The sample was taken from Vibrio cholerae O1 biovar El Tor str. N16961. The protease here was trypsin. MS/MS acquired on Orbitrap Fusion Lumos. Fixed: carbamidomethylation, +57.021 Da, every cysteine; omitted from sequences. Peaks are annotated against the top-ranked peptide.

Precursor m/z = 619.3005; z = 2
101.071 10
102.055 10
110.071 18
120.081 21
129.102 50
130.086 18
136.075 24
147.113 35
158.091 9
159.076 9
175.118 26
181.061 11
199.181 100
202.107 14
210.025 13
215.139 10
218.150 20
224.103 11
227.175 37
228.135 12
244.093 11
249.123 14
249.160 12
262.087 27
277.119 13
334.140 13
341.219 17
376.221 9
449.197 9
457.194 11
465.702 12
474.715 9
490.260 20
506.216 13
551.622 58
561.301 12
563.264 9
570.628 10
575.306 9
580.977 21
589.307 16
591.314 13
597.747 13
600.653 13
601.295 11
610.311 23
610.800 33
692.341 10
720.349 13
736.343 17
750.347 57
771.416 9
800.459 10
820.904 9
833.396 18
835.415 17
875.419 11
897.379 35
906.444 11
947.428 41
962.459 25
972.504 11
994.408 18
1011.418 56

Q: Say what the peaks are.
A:
199.181: a2
750.347: y7
1011.418: y9
129.102: y1-H2O
947.428: y9-CH4SO
227.175: b2
897.379: y8
147.113: y1
218.150: y2
490.260: y5
130.086: y1-NH3
994.408: y9-NH3
341.219: b3
506.216: y9++
102.055: imm E
376.221: y4
449.197: y8++

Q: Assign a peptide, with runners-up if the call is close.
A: LLNM[Oxidation]MENSAAK, 98%

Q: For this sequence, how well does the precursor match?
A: The computed m/z is 619.2994; the error is therefore +1.8 ppm.

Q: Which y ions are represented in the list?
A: y1, y2, y4, y5, y7, y8 and y9.

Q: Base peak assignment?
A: That's a2 at m/z 199.181, in other words the first 2 residues (LL), charge 1+, minus CO.